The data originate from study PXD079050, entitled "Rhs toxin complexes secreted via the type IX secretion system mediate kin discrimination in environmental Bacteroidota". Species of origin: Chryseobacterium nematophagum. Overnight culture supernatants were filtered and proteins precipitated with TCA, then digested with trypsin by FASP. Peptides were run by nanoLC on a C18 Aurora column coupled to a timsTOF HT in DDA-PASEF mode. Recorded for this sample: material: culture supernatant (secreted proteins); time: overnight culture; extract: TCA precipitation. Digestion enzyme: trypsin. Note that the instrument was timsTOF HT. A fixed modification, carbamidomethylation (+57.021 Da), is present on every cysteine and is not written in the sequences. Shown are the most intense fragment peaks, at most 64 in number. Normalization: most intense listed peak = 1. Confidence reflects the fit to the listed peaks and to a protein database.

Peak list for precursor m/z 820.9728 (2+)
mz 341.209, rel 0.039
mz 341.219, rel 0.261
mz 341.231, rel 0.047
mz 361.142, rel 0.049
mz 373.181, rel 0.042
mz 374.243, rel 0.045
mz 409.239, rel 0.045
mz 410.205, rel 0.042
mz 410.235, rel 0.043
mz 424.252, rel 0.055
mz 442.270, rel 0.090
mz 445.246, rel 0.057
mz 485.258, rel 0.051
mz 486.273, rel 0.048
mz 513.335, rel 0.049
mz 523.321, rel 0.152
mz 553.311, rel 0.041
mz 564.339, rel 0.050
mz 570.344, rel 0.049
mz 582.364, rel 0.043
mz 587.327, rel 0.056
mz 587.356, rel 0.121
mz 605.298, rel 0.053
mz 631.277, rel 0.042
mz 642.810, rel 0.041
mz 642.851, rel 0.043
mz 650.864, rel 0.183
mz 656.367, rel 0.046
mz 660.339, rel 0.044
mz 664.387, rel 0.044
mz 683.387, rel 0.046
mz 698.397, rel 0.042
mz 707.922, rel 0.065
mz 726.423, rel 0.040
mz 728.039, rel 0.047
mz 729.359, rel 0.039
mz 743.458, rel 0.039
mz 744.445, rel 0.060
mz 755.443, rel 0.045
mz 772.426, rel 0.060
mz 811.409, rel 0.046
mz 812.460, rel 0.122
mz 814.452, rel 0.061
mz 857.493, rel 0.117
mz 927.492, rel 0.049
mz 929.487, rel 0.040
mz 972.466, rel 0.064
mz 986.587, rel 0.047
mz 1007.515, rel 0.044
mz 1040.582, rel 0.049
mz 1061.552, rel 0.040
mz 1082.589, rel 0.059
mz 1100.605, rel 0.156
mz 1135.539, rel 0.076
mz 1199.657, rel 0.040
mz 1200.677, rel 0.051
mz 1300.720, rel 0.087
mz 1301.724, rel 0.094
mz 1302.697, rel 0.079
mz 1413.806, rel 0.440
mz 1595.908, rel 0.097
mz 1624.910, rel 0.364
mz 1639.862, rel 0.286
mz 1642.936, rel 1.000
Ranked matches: {"NLITVDKNGVVNLNK": "99%"}
Formula: C71H125N21O23
Precursor mass error: +3.2 ppm
Bond coverage: 8 of 14
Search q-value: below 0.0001
Precursor neutral mass: 1639.931 Da
Fragment matches: y13 (1413.806), b3 (341.219), y12 2+ (650.864), y10 (1100.605), b5-H2O (523.321), prec-NH3 2+ (812.460), y5 (587.356), y8 (857.493), y12 M+1 (1301.724), b4 (442.270), y12 (1300.720), y10-H2O (1082.589), b4-H2O (424.252), b6 (656.367), y3 (374.243), y14-NH3 2+ (755.443), y13-H2O 2+ (698.397), y7-NH3 (726.423), y11 (1199.657)